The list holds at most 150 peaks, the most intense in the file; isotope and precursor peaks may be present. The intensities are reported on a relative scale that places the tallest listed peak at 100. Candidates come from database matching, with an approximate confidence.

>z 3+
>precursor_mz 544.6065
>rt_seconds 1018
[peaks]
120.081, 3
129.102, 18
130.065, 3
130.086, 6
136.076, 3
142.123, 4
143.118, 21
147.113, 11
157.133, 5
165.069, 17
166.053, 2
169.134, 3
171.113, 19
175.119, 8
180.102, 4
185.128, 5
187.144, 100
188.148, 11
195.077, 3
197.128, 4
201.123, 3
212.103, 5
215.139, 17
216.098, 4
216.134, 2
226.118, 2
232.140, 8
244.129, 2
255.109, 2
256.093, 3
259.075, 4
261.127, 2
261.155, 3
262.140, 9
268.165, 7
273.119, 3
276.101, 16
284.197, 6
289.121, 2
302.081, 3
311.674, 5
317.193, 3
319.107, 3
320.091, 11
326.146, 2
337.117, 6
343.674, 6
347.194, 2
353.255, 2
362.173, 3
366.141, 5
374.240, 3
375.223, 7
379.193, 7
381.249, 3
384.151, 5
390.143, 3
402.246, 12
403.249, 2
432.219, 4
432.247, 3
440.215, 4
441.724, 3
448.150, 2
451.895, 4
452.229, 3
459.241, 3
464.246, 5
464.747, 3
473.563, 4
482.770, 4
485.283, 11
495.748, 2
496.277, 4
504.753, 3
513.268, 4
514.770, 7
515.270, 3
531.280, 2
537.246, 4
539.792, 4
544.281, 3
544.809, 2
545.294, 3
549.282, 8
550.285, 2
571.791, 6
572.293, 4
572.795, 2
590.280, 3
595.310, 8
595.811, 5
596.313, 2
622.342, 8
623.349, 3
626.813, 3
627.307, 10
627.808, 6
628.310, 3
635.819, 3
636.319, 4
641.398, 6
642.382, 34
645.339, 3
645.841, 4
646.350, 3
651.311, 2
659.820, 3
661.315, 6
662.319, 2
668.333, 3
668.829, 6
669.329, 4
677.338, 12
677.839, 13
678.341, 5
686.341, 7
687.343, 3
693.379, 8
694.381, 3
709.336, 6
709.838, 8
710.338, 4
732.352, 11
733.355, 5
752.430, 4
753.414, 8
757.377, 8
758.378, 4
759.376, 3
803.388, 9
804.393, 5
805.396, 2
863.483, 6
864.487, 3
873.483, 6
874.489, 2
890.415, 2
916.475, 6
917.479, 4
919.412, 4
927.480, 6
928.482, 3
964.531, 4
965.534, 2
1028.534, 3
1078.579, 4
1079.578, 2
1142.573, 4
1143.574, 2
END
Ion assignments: 175.119 y1, 187.144 a2, 188.148 a2 iso1, 197.128 b2-H2O, 215.139 b2, 232.140 y2, 255.109 internal NTG-H2O, 273.119 internal NTG, 311.674 y6-CH4SO^2+, 343.674 y6^2+, 347.194 y7-CH4SO^2+, 362.173 b3, 379.193 y7^2+, 390.143 internal M(+15.99)QN, 402.246 y4, 403.249 y4 iso1, 432.247 y9-CH4SO^2+, 464.246 y9^2+, 464.747 y9^2+ iso1, 482.770 y10-CH4SO^2+, 485.283 y5-CH4SO, 514.770 y10^2+, 515.270 y10^2+ iso1, 539.792 y11-CH4SO^2+, 549.282 y5, 550.285 y5 iso1, 571.791 y11^2+, 572.293 y11^2+ iso1, 572.795 y11^2+ iso2, 622.342 y6-CH4SO, 623.349 y6-CH4SO iso1, 626.813 y12-H2O^2+, 627.307 y12-NH3^2+, 627.808 y12-NH3^2+ iso1, 628.310 y12-NH3^2+ iso2, 635.819 y12^2+, 677.338 y13-CH4SO^2+, 677.839 y13-CH4SO^2+ iso1, 678.341 y13-CH4SO^2+ iso2, 686.341 y6, 687.343 y6 iso1, 693.379 y7-CH4SO, 694.381 y7-CH4SO iso1, 709.336 y13^2+, 709.838 y13^2+ iso1, 710.338 y13^2+ iso2, 757.377 y7, 758.378 y7 iso1, 759.376 y7 iso2, 863.483 y9-CH4SO, 864.487 y9-CH4SO iso1, 927.480 y9, 928.482 y9 iso1, 964.531 y10-CH4SO, 965.534 y10-CH4SO iso1, 1028.534 y10, 1078.579 y11-CH4SO, 1079.578 y11-CH4SO iso1, 1142.573 y11, 1143.574 y11 iso1
Rank 1: TIM(+15.99)QNTGLAHM(+15.99)GIGR
Probability: 99%
Elemental formula: C66H114N22O22S2
Mass error: +3.5 ppm
Source protein: Cell division protein FtsZ (ftsZ, A3DCK4)
Residues: 228-242
Order taken from the database: T1-I2, G7-L8, G12-I13

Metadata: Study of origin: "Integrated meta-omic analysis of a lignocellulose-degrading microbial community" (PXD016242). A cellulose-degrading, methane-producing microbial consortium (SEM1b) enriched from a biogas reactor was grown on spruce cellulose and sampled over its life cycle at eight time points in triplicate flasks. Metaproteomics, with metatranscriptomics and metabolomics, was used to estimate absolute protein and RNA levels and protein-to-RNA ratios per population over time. Conditions of this sample: organism: SEM1b microbial consortium (Ruminiclostridium thermocellum, Coprothermobacter proteolyticus, Methanothermobacter thermautotrophicus and others); material: cells from culture; medium: spruce cellulose medium; time: 23 h. Digestion was done with trypsin. The instrument was Q Exactive, and the fragmentation method was HCD.